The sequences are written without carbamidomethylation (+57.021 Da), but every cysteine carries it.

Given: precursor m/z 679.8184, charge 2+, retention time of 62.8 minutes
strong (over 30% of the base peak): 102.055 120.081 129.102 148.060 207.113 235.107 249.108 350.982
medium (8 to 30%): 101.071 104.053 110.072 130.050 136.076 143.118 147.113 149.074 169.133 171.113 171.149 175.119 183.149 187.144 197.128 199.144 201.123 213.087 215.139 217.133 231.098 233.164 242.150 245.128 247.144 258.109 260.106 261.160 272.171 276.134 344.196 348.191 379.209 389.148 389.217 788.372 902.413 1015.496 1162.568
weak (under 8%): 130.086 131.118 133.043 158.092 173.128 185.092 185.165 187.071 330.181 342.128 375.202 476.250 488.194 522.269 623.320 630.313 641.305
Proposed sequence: SFIQFVMQETE
How sure: very strong
Formula: C61H91N13O20S
Precursor mass error: -0.1 ppm
Backbone bonds with an ion: 6 of 10
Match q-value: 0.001
Measured neutral mass: 1357.622 Da
Assigned peaks:
y1: 148.060
y2: 249.108
b2: 235.107
b3: 348.191
b4: 476.250
b5: 623.320
y1-H2O: 130.050
y2-H2O: 231.098
y4-H2O: 488.194
b3-H2O: 330.181
a2: 207.113
internal QFV: 375.202
internal MQE: 389.148
internal FIQ: 389.217
Imm-Q: 101.071
Imm-E: 102.055
Imm-M: 104.053
Imm-F: 120.081

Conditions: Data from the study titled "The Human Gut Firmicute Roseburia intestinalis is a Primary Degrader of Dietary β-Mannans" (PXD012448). Sample from Roseburia intestinalis L1-82. Recorded for this sample: strain: L1-82; genome: PRJNA30005; medium: YCFA with 0.5% glucose; time: mid-exponential phase. Digestion protease: trypsin. The instrument in this experiment was Q Exactive; ions were fragmented by HCD.